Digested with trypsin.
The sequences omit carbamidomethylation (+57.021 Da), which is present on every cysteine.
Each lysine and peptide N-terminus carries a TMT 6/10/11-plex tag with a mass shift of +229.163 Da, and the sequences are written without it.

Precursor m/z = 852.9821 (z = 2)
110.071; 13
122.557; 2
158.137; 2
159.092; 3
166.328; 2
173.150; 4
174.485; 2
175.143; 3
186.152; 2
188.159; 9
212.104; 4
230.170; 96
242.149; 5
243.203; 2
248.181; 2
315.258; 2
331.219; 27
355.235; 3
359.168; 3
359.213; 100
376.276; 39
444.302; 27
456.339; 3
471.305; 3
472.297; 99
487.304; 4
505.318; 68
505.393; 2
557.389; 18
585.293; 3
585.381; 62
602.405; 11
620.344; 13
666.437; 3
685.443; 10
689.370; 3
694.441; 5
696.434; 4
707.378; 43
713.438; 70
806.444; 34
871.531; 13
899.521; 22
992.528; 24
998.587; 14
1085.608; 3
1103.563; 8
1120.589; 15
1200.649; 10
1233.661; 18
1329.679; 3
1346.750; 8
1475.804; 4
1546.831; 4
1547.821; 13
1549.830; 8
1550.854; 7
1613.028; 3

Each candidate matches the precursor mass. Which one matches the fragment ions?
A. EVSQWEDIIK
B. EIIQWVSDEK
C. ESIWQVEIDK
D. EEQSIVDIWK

Chosen: B (EIIQWVSDEK). The b and y ion matches total 4 for A, 18 for B, 4 for C and 4 for D.

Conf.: 99%
Ion assignments: 359.213 (b1); 472.297 (b2); 230.170 (cleaved tag); 713.438 (b4); 505.318 (y2); 585.381 (b3); 707.378 (y4); 376.276 (y1); 806.444 (y5); 331.219 (a1); 444.302 (a2); 992.528 (y6); 899.521 (b5); 557.389 (a3); 1233.661 (y8); 1120.589 (y7); 998.587 (b6); 620.344 (y3); 685.443 (a4); 1200.649 (b8); 1346.750 (y9); 1103.563 (y7-NH3); 242.149 (internal-IQ); 487.304 (y2-H2O); 1329.679 (b9); 355.235 (internal-IIQ); 159.092 (imm. W); 1085.608 (b7); 689.370 (y4-H2O)